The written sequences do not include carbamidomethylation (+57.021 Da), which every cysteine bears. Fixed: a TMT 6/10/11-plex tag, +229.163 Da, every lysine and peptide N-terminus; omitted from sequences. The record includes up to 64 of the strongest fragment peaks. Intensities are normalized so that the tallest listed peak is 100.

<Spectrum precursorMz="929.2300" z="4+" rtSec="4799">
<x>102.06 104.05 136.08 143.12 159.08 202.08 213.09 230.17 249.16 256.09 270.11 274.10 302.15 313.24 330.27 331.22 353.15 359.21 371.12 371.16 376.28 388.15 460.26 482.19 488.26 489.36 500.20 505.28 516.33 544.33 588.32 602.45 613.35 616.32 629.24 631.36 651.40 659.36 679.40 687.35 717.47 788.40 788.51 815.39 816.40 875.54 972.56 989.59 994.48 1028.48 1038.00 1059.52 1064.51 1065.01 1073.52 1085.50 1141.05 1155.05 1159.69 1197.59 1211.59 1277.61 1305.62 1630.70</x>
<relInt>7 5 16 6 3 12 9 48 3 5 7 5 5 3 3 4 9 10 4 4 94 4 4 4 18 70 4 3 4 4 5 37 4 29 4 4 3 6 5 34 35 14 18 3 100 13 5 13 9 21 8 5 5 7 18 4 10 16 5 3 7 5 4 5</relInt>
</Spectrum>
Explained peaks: y1+ 376.28; y2+ 489.36; y3+ 602.45; y4+ 717.47; y5+ 788.51; y6+ 875.54; y7+ 989.59; y9+ 1159.69; b1+ 359.21; b2+ 488.26; b3+ 616.32; b4+ 687.35; b5+ 816.40; b7+ 1028.48; b8+ 1085.50; y7-NH3+ 972.56; a1+ 331.22; a2+ 460.26; a3+ 588.32; a4+ 659.36; a5+ 788.40; int(GT) 159.08; int(NS) 202.08; int(PD) 213.09; int(DGT-H2O) 256.09; int(PDG) 270.11; int(DGT) 274.10; int(PDGT) 371.16; int(NSAD) 388.15; int(PDGTE) 500.20; int(KSA) 516.33; int(ADK) 544.33; int(ADKS) 631.36; int(KSAY) 679.40; immonium E 102.06; immonium M 104.05; immonium Y 136.08; tag ion 230.17
Peptide call: EEQAEPDGTEDADKSAYLM(ox)GLNSADLLK (high, 99%)
Formula: C150[13C]12H260N35[15N]3O58S; Calculated mass: 3712.8598 Da; From protein: Myosin-6 (Myh6, Q02566); Location: 371-398; Residues the ladder does not order: P6-D7, T9-M19, G20-L21

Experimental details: organism=Mus musculus. Sample conditions: material: skeletal muscle. Digestion was done with trypsin. The experiment used Q Exactive HF as its mass spectrometer.